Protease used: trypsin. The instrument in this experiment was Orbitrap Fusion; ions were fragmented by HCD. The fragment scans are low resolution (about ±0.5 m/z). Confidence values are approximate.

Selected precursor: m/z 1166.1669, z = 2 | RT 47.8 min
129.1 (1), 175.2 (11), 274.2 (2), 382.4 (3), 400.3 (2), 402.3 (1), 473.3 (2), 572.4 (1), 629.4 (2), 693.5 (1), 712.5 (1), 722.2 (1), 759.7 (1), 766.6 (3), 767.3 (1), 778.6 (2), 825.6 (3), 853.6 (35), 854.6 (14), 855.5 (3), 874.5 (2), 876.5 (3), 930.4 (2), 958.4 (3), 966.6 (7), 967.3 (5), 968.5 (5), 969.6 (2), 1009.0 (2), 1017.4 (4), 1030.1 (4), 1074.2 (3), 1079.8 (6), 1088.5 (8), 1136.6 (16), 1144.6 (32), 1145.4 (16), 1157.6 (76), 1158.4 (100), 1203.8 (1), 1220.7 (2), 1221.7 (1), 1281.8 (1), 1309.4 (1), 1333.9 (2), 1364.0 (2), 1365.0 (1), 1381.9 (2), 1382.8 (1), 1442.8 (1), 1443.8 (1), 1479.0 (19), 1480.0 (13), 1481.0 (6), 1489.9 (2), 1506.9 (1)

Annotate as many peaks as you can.
y1 at 175.2; y3 at 402.3; y4 at 473.3; y6 at 629.4; y7 at 766.6; y8 at 853.6; y9 at 968.5; y16++ at 874.5; y18++ at 966.6; y19++ at 1017.4; b4 at 400.3; b7 at 712.5; b8 at 825.6; b13 at 1364.0; b14 at 1479.0; y11-NH3 at 1220.7; y14-NH3 at 1489.9; b4-H2O at 382.4; parent-H2O++ at 1157.6; y9 13C at 969.6; y11-NH3 13C at 1221.7; b13 13C at 1365.0; b14 13C at 1480.0

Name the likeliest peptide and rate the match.
* KGLTPSQIGVILRDSHGVAQVR (confidence 0.99)

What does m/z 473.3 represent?
The ion at m/z 473.3 is y4, corresponding to the last 4 residues (AQVR), charge 1+.

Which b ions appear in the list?
b4, b7, b8, b13 and b14.